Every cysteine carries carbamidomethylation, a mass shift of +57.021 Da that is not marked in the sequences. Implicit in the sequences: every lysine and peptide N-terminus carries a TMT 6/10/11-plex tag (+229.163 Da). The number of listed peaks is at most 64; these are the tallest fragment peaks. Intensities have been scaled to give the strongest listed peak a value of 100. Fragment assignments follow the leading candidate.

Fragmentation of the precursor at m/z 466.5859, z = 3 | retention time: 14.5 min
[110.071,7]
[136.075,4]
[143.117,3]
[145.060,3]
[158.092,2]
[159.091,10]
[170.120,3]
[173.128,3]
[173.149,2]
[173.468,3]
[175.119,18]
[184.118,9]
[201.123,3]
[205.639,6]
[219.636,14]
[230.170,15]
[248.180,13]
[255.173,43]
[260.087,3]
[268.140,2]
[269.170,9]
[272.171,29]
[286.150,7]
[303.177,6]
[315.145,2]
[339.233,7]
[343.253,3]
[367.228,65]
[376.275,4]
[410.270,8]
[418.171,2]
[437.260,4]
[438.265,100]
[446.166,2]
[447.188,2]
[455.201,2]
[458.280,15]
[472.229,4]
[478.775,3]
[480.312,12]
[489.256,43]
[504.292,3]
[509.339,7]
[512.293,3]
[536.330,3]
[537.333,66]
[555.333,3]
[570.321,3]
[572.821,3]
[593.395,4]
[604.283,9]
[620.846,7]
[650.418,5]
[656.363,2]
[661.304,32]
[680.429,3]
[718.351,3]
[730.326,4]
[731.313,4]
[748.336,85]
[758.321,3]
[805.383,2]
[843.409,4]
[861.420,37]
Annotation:
* 175.119 = y1
* 303.177 = y2
* 489.256 = y3
* 604.283 = y4
* 661.304 = y5
* 748.336 = y6
* 861.420 = y7
* 367.228 = b1
* 184.118 = b1++
* 438.265 = b2
* 219.636 = b2++
* 537.333 = b3
* 269.170 = b3++
* 650.418 = b4
* 158.092 = y1-NH3
* 286.150 = y2-NH3
* 472.229 = y3-NH3
* 730.326 = y6-H2O
* 731.313 = y6-NH3
* 843.409 = y7-H2O
* 339.233 = a1
* 410.270 = a2
* 509.339 = a3
* 145.060 = internal SG
* 173.128 = internal LS-CO
* 201.123 = internal LS
* 260.087 = internal SGD
* 315.145 = internal WQ
* 446.166 = internal SGDW
* 110.071 = immonium H
* 159.091 = immonium W
* 230.170 = intact tag
Leading candidate: HAVLSGDWQR 99%
Monoisotopic mass: 1396.7414 Da
Share of listed intensity explained: 75%
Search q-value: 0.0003
Protein match: CTLH domain-containing protein (CTHT_0061820, G0SFF1)
Species: Chaetomium thermophilum
Precursor neutral mass: 1396.736 Da
Stretches of unproven order: none

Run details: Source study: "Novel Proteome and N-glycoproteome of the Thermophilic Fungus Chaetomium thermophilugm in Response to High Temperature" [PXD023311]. Species of origin: Thermochaetoides thermophila. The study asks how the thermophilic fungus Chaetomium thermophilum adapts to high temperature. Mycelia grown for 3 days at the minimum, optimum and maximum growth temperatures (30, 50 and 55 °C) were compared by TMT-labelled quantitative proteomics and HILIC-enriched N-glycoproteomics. Recorded for this sample: strain: CGMCC 3.17990; material: mycelium; medium: CCM medium; time: 3 days growth; temperature: 30, 50 and 55 °C mixed in one TMT set; fraction: 11. Protease for the digest: trypsin. Run on Q Exactive Plus, fragmented with HCD.